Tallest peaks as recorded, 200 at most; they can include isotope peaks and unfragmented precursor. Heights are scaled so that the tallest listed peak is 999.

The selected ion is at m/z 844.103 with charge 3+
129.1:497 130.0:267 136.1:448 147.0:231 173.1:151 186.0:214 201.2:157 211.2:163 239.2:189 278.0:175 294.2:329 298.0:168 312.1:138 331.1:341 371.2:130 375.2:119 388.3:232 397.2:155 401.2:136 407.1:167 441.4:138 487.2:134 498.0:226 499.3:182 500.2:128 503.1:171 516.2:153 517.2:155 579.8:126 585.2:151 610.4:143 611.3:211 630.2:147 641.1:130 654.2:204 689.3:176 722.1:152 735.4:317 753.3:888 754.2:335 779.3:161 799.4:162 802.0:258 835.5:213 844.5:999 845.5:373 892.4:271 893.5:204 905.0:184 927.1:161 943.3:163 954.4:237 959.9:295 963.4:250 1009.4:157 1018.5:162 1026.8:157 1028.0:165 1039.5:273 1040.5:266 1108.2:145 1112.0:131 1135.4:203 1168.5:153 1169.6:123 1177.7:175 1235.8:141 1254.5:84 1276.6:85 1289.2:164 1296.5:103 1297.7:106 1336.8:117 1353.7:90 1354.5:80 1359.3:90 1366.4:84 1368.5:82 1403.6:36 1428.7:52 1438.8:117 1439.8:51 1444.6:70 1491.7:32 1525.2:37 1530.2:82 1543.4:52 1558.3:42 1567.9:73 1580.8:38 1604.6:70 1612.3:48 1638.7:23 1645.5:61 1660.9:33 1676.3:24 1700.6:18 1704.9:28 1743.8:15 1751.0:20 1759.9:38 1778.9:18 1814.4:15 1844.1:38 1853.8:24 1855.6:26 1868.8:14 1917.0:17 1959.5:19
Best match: THTQDAVPLTLGQEFGGYVQQIK
Match probability: 0.99
Runners-up: -
Molecular formula: C113H176N30O36 | Theoretical neutral mass: 2529.2864 Da | Bond coverage: 13 of 22 | Observed mass: 2529.287 Da | Stretches of unproven order: T1-H2, T3-A6, P8-L9, T10-L11, G17-V19, Q21-I22
Marked peaks: 147.0 (y1); 388.3 (y3); 516.2 (y4); 835.5 (y7); 892.4 (y8); 1039.5 (y9); 1168.5 (y10); 1296.5 (y11); 1353.7 (y12); 1567.9 (y14); 239.2 (b2); 654.2 (b6); 753.3 (b7); 963.4 (b9); 1491.7 (b14); 1638.7 (b15); 129.1 (y1-H2O); 371.2 (y3-NH3); 499.3 (y4-NH3); 1759.9 (y16-H2O); 735.4 (b7-H2O); 312.1 (a3); 136.1 (immonium Y); 754.2 (b7 isotope); 1169.6 (y10 isotope); 1354.5 (y12 isotope)

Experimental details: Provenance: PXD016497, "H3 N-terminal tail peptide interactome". Sample origin: Xenopus laevis. Sample details: material: egg extract; extract: biotinylated H3.3 N-terminal tail peptide pull-down, streptavidin beads. Digestion protease: trypsin. Instrument: Orbitrap Fusion, HCD. Fragment tolerance: 0.5 m/z.